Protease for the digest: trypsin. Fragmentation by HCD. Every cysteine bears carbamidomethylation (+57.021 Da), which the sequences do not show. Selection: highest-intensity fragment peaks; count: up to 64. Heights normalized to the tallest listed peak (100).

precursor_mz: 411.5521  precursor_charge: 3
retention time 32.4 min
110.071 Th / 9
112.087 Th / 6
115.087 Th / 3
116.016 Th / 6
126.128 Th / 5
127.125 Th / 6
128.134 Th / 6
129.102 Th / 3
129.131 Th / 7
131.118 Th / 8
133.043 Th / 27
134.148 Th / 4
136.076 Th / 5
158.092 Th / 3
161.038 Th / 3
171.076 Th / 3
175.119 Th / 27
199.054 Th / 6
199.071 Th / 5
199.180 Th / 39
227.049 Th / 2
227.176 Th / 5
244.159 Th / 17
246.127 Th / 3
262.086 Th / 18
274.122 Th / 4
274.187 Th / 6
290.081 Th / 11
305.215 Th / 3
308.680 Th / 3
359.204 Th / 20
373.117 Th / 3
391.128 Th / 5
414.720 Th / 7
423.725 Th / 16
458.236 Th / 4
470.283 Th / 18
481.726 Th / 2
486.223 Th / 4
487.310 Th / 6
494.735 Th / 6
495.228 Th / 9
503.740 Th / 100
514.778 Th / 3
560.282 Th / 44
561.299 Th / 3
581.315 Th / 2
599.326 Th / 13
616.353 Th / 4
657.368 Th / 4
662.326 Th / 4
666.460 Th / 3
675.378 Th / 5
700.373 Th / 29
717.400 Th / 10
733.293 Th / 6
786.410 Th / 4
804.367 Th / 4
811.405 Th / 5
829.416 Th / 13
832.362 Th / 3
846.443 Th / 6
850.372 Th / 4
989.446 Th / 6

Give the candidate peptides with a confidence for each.
LLCETEGRVR
Confidence in the match: 0.99

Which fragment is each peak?
112.087 immonium R-NH3, 133.043 immonium C(cam), 158.092 y1-NH3, 175.119 y1, 199.180 a2, 227.176 b2, 244.159 y4 2+, 246.127 int. LC-CO, 262.086 int. CE-CO, 274.122 int. LC, 274.187 y2, 290.081 int. CE, 308.680 y5 2+, 359.204 y6 2+, 373.117 int. CET-H2O, 391.128 int. CET, 414.720 y7-H2O 2+, 423.725 y7 2+, 470.283 y4-NH3, 487.310 y4, 494.735 y8-H2O 2+, 495.228 y8-NH3 2+, 503.740 y8 2+, 560.282 y9 2+, 599.326 y5-NH3, 616.353 y5, 700.373 y6-NH3, 717.400 y6, 829.416 y7-NH3, 846.443 y7, 989.446 y8-NH3

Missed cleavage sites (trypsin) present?
The number of missed sites is 1: after R8.

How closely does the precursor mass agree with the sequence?
Computed m/z 411.5520, giving +0.1 ppm error.